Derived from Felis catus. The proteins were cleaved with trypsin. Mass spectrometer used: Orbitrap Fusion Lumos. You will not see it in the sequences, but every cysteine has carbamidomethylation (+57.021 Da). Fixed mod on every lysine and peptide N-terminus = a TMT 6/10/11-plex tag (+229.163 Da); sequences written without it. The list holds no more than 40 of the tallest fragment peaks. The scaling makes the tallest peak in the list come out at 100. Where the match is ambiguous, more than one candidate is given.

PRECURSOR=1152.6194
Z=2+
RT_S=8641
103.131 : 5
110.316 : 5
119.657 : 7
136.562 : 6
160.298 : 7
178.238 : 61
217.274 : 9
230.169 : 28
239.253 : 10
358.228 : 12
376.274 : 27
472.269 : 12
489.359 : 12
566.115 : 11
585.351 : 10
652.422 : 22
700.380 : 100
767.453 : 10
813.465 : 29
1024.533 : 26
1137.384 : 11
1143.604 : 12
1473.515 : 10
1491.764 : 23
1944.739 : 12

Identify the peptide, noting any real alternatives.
{"QNLDIPQLEPCDYLK": "confident"}

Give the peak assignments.
intact tag: 230.169
b1: 358.228
y1: 376.274
b2: 472.269
y2: 489.359
b3: 585.351
y3: 652.422
b4: 700.380
y4: 767.453
b5: 813.465
y6: 1024.533
precursor-H2O^2+: 1143.604
y10: 1491.764